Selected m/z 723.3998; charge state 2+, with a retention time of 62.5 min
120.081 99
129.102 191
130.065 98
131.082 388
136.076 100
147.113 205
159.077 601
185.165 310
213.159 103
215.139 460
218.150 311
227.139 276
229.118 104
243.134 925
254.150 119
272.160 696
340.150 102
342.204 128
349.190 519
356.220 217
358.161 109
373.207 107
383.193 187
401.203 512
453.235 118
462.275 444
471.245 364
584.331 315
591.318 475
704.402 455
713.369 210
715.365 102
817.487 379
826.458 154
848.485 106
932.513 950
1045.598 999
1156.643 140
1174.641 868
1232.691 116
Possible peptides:
1) SALELDLLEIMAK, 0.50
2) SALELDLLELMAK, 0.50
Neutral mass: 1444.785 Da
Identified fragments for the first candidate: {"129.102": "y1-H2O", "131.082": "a2", "147.113": "y1", "159.077": "b2", "215.139": "LE-CO internal", "218.150": "y2", "229.118": "LD internal", "243.134": "LE internal", "254.150": "b3-H2O", "272.160": "b3", "340.150": "ELD-H2O internal", "342.204": "LDL internal", "349.190": "y3", "356.220": "LEL internal", "358.161": "ELD internal", "373.207": "a4", "383.193": "b4-H2O", "401.203": "b4", "462.275": "y4", "471.245": "LELD internal", "591.318": "y5", "704.402": "y6", "817.487": "y7", "932.513": "y8", "1045.598": "y9", "1174.641": "y10"}

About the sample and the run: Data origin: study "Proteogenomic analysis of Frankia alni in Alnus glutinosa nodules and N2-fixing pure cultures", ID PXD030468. The sample: organism: Frankia alni; strain: ACN14a. For digestion, trypsin was used. What were the spectra measured on? Q Exactive HF.